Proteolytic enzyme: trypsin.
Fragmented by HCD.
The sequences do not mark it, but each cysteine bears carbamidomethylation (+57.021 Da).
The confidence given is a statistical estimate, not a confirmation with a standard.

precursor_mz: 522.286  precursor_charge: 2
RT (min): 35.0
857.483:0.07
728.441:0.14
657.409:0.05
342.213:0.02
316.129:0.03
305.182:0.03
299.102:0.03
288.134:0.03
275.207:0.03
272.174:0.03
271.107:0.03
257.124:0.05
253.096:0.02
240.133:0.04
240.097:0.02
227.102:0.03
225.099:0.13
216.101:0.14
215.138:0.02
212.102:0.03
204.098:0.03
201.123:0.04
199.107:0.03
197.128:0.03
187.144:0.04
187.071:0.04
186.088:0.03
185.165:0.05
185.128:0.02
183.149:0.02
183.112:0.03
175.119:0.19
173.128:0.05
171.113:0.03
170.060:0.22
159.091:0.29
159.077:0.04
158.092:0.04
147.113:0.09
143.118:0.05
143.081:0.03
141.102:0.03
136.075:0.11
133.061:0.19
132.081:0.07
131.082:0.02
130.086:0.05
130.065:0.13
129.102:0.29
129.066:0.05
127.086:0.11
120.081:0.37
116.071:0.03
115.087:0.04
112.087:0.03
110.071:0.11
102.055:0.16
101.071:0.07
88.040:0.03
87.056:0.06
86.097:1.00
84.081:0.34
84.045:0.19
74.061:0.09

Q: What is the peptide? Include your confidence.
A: WEAGQILAR
Est. probability: 0.99

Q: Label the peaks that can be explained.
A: 84.045 E-H2O immonium; 86.097 L/I immonium; 101.071 Q immonium; 102.055 E immonium; 112.087 R-NH3 immonium; 158.092 y1-NH3; 159.091 W immonium; 175.119 y1; 257.124 internal AGQ; 288.134 a2; 316.129 b2; 342.213 y3-NH3; 657.409 y6; 728.441 y7; 857.483 y8

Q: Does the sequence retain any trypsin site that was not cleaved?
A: None present.

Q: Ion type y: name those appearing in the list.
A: y1, y6, y7 and y8.

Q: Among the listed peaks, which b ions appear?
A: b2.